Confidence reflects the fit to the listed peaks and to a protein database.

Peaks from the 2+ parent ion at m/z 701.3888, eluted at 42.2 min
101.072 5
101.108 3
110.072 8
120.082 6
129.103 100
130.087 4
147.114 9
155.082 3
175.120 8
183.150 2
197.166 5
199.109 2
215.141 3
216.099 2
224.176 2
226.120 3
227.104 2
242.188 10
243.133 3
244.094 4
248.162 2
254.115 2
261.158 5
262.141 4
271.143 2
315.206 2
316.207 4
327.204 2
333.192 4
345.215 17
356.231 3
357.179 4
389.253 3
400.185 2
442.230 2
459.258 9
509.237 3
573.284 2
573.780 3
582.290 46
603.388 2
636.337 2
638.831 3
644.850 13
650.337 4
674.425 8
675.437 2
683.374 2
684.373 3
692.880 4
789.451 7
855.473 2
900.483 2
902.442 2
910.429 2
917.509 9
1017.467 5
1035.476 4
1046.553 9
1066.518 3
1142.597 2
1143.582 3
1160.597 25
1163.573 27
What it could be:
1) IKNEQDATLTLR [very high, 99%]
Modifications: none | Formula: C59H104N18O21 | Precursor mass error: +0.5 ppm | Bond coverage: 9 of 11 | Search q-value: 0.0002 | Protein: Succinate dehydrogenase [ubiquinone] iron-sulfur subunit, mitochondrial (SDH2, Q59QN7) | Residues: 70-81 | Order not shown by the fragments: T8-L9, T10-L11
Peaks accounted for: [(101.07, "imm(Q)"), (101.11, "imm(K)"), (175.12, "y1"), (224.18, "b2-H2O"), (242.19, "b2"), (356.23, "b3"), (389.25, "y3"), (459.26, "y8++"), (603.39, "y5"), (636.34, "y11-NH3++"), (644.85, "y11++"), (674.43, "y6"), (692.88, "p-NH3++"), (789.45, "y7"), (900.48, "y8-NH3"), (917.51, "y8"), (1046.55, "y9"), (1160.60, "y10")]

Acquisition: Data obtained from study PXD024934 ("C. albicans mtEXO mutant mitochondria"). Sampled organism(s): Candida albicans. Conditions of this sample: material: isolated mitochondria; extract: FASP trypsin digest. The peptides result from digestion with trypsin. The instrument in this experiment was LTQ Orbitrap Elite; ions were fragmented by HCD.